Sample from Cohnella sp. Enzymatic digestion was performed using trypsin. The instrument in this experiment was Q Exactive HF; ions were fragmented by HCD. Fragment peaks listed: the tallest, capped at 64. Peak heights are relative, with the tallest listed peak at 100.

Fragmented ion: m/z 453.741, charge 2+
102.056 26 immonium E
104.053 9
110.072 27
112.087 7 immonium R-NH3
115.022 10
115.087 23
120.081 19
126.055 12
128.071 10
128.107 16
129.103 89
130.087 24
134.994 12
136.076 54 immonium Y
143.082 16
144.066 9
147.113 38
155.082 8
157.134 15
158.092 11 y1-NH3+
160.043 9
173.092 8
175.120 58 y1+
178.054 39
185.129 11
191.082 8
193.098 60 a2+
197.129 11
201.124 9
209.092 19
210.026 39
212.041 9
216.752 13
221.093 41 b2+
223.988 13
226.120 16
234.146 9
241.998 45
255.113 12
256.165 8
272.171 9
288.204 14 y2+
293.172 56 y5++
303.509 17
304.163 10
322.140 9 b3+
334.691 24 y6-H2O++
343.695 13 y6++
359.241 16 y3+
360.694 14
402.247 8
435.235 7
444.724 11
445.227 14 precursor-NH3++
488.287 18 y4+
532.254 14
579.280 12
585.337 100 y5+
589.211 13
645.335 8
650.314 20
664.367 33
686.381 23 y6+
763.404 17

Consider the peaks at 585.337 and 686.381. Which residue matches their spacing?
With a residue mass of 101.048, threonine (T) matches the gap of 101.044.

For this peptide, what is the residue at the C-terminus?
Arginine [R].

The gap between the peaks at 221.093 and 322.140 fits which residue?
Difference 101.047, in line with threonine (T) (residue mass 101.048).

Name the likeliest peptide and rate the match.
GYTPEAIR (very strong)

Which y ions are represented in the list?
y1, y2, y3, y4, y5 and y6.

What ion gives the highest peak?
The annotation at m/z 585.337 is y5+, which stands for the last 5 residues (PEAIR), charge 1+.